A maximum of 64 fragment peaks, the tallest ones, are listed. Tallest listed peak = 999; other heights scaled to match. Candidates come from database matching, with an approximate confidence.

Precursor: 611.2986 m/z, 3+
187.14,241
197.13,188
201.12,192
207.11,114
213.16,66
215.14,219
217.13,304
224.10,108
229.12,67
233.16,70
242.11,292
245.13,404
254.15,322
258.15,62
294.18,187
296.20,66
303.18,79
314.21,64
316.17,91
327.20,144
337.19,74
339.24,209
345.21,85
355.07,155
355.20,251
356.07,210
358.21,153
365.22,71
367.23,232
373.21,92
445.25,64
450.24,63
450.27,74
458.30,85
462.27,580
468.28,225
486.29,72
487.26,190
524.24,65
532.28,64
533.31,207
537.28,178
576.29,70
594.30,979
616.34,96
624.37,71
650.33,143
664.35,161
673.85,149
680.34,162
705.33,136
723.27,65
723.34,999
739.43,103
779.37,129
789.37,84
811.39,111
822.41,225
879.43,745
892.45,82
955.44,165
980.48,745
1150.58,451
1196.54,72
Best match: LTPFISSMGSM[Oxidation]MAPAFK (65%); LTPFISSMGSMM[Oxidation]APAFK (35%)
From protein: Heat shock protein, Hsp20 family (CT1970, Q8KB28)
Protein's organism: Chlorobaculum tepidum
Measured neutral mass: 1830.874 Da
Peak annotations (top candidate):
| m/z | ion |
|---|---|
| 462.27 | y4 |
| 187.14 | a2 |
| 215.14 | b2 |
| 533.31 | y5 |
| 197.13 | b2-H2O |
| 294.18 | y2 |
| 955.44 | y9 |
| 664.35 | y6 |
| 811.39 | y7 |
| 1196.54 | y12-CH4SO |
| 365.22 | y3 |
| 445.25 | y4-NH3 |
Probably co-isolated: YGLDGLSTMIEYGASPR (3+), giving y5 487.26, y6 650.33, y7 779.37, y8 892.45

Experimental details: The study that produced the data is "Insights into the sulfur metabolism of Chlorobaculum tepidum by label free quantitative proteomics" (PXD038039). Sample source (organism): Chlorobaculum tepidum TLS. The sample: material: whole cell lysate; time: 20 hours post incubation. Proteolysis was carried out with trypsin. Fragment ions were generated by HCD.